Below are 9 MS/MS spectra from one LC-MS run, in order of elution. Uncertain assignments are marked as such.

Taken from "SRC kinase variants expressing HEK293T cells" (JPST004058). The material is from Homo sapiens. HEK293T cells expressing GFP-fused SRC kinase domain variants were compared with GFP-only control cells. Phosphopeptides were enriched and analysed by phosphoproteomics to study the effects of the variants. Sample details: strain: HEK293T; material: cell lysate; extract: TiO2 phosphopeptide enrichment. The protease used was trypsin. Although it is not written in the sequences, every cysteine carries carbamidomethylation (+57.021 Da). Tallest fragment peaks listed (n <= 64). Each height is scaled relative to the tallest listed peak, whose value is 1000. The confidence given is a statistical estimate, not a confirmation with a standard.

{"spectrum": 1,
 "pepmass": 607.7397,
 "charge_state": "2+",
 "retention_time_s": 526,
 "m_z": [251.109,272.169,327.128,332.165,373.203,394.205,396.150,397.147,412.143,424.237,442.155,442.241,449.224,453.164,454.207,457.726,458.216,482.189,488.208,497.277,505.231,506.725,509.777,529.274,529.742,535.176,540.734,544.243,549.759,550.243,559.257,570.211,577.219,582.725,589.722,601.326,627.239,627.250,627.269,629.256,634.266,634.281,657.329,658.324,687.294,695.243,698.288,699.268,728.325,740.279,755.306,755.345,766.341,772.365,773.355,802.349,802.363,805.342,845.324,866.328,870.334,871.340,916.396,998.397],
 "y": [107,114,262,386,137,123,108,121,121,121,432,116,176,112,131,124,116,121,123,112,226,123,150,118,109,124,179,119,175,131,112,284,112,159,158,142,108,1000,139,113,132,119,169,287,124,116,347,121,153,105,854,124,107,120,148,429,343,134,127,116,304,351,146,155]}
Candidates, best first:
* ESGADGASTS[Phospho]PR	highly likely
* ESGADGAST[Phospho]SPR	less likely
The peaks do not settle the modification site.
Mods: phosphorylation on S10
Error: +3.0 ppm
Matched intensity: 36%
Annotation for the leading candidate:
- 272.169: y2
- 327.128: b4-H2O
- 442.155: b5-H2O
- 442.241: y4-H3PO4
- 529.274: y5-H3PO4
- 570.211: b7-H2O
- 627.250: y5
- 657.329: y7-H3PO4
- 698.288: y6
- 755.306: y7
- 772.365: y8-H3PO4
- 845.324: b10-H3PO4
- 870.334: y8
- 998.397: y10

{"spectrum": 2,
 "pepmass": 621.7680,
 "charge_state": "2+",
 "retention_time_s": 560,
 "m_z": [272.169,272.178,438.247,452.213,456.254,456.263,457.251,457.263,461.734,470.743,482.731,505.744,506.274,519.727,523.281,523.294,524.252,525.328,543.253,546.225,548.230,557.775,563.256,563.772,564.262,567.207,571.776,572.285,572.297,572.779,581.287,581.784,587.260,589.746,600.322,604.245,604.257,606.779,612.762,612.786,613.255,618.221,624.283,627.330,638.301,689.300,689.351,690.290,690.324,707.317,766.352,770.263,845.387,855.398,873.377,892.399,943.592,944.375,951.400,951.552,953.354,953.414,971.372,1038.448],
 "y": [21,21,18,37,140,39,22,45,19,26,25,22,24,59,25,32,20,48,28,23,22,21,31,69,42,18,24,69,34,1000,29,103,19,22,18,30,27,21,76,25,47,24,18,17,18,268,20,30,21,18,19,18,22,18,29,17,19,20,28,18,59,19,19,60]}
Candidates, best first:
* YRNEGS[Phospho]PSPR	highly likely
Mods: phosphorylation on S6
Error: +2.0 ppm
Matched intensity: 54%
Annotation:
- 272.169: y2
- 438.247: y4-H2O
- 456.254: y4
- 546.225: b4-NH3
- 563.256: b4
- 572.779: parent-H3PO4 2+
- 612.762: parent-H2O 2+
- 613.255: parent-NH3 2+
- 689.300: b6-H3PO4
- 770.263: b6-NH3
- 873.377: b8-H3PO4
- 953.354: b8-H2O
- 971.372: b8

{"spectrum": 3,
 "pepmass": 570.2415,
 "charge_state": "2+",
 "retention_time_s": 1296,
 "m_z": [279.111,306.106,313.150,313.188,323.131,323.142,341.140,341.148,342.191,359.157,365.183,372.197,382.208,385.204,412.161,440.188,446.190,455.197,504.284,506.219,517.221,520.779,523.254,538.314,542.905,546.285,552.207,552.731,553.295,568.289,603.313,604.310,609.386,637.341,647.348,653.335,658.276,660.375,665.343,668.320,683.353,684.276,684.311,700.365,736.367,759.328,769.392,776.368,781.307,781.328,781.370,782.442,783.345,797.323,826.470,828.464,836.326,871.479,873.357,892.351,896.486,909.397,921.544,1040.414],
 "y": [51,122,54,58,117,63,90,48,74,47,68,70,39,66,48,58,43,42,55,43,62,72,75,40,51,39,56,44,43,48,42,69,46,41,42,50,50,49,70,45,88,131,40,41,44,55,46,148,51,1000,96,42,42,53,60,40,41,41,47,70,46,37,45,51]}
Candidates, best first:
* ETQPWSS[Phospho]PK	highly likely
Mods: phosphorylation on S7
Error: -1.0 ppm
Matched intensity: 31%
Annotation:
- 313.188: y3-H3PO4
- 341.148: b3-H2O
- 359.157: b3
- 446.190: y7-H2O 2+
- 455.197: y7 2+
- 683.353: y6-H3PO4
- 684.276: y5
- 781.328: y6

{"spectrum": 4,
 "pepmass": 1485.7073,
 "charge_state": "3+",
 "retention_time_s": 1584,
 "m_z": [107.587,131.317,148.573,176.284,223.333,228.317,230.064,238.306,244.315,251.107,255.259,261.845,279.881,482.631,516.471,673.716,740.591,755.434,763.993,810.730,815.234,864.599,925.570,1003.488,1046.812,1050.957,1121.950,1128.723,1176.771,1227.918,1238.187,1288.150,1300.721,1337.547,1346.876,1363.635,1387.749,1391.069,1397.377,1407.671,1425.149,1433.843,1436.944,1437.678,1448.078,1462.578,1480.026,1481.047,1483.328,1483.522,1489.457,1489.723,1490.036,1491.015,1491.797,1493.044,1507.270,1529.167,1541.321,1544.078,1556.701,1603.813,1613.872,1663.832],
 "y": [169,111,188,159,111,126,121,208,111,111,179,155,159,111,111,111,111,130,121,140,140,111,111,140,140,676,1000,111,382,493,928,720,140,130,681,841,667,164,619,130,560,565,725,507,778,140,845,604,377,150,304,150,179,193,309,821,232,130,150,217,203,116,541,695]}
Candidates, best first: no peptide assigned

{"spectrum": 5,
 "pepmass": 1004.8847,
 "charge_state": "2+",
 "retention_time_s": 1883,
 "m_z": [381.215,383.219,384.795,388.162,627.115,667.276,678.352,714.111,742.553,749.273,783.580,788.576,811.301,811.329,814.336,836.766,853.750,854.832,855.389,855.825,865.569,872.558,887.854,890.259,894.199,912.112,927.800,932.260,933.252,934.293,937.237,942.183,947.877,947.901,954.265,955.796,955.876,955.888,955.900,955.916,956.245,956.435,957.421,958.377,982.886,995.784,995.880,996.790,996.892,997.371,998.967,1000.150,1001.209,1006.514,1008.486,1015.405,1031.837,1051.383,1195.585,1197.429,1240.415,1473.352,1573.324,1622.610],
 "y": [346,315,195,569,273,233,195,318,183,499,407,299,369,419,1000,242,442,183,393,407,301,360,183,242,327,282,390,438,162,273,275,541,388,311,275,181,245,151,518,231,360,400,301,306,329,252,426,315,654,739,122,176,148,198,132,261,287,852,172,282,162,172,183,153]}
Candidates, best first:
* WNSPAEEGSSDCEVFS[Phospho]K	about even
* WNSPAEEGSS[Phospho]DCEVFSK	less likely
* WNSPAEEGS[Phospho]SDCEVFSK	less likely
The peaks do not settle the modification site.
Annotation for the leading candidate:
- 388.162: b3
- 667.276: b6-H2O
- 811.301: y14 2+
- 814.336: b7
- 854.832: y15 2+
- 955.900: parent-H3PO4 2+
- 958.377: b9
- 995.880: parent-H2O 2+
- 1051.383: y8

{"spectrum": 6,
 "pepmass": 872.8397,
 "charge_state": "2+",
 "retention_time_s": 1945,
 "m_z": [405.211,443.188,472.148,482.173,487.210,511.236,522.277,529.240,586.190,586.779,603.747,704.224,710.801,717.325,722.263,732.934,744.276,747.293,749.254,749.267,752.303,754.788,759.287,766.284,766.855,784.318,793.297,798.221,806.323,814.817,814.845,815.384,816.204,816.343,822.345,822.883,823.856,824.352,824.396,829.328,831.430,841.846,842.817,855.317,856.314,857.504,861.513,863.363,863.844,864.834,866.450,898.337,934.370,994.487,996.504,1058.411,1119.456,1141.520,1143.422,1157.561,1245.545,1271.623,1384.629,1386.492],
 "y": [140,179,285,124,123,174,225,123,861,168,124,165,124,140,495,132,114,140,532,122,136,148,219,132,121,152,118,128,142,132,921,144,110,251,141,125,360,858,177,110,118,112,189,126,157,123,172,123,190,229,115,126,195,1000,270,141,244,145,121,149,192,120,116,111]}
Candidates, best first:
* VQMTS[Phospho]PSSTGS[Phospho]PMFK	about even
* VQMT[Phospho]SPSSTGS[Phospho]PMFK	less likely
The peaks do not settle the modification site.
Annotation for the leading candidate:
- 443.188: b4-NH3
- 522.277: y4
- 529.240: b5-H3PO4
- 759.287: y13 2+
- 793.297: b7-H2O
- 823.856: parent-H3PO4 2+
- 829.328: y7-H2O
- 863.844: parent-H2O 2+
- 898.337: b8
- 934.370: y8
- 1386.492: y12

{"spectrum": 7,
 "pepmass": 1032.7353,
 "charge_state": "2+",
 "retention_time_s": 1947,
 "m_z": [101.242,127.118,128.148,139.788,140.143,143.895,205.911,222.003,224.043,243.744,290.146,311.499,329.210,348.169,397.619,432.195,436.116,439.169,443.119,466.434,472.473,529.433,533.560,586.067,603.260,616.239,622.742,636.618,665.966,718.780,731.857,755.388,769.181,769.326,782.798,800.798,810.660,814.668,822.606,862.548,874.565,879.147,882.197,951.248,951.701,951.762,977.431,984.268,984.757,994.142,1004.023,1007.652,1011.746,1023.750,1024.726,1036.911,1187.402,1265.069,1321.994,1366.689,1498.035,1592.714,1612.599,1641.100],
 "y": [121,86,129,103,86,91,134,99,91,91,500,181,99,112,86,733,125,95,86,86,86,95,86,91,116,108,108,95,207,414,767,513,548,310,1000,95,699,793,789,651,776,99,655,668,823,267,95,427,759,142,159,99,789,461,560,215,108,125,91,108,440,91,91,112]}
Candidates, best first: unknown

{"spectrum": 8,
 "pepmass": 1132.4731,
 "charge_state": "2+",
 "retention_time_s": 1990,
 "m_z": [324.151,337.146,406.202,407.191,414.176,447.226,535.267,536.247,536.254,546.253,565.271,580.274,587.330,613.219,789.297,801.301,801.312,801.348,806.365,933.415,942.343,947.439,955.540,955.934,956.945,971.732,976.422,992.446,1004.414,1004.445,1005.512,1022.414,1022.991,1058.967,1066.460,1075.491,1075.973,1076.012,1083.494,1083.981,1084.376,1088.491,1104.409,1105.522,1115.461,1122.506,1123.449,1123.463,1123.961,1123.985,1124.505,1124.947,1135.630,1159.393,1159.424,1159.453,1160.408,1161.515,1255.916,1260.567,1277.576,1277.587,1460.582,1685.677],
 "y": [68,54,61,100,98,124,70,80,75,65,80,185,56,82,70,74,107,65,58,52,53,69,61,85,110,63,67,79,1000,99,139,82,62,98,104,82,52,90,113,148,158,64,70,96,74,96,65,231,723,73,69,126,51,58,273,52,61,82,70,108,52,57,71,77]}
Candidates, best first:
* QQPPEPEWIGDGESTS[Phospho]PSDK	about even
* QQPPEPEWIGDGESTSPS[Phospho]DK	less likely
The peaks do not settle the modification site.
Annotation for the leading candidate:
- 337.146: b3-NH3
- 580.274: b5
- 613.219: y5
- 801.301: y7
- 806.365: b7
- 992.446: b8
- 1004.414: y18 2+
- 1083.494: parent-H3PO4 2+
- 1084.376: y10-H2O
- 1088.491: b9-NH3
- 1105.522: b9
- 1123.463: parent-H2O 2+
- 1123.961: parent-NH3 2+
- 1159.424: y11
- 1277.576: b11

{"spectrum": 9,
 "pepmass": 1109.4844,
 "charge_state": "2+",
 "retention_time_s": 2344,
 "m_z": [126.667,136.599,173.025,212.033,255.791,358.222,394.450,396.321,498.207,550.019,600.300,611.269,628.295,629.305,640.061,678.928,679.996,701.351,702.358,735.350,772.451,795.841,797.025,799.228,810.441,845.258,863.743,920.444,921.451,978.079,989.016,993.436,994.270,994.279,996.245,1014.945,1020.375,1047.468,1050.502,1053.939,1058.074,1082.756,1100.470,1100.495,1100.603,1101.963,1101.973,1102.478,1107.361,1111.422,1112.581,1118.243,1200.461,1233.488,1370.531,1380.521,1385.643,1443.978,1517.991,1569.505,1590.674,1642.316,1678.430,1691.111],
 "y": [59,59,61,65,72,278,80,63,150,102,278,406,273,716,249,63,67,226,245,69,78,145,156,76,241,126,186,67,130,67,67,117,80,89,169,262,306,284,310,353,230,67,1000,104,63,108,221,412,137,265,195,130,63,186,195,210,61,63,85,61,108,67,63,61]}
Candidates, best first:
* QQEELPIY[Phospho]SSDFEDVPNK	about even
Annotation:
- 600.300: a5
- 611.269: b5-NH3
- 628.295: b5
- 701.351: y6
- 795.841: y13 2+
- 1100.470: parent-H2O 2+
- 1370.531: b11
- 1380.521: y11
- 1590.674: y13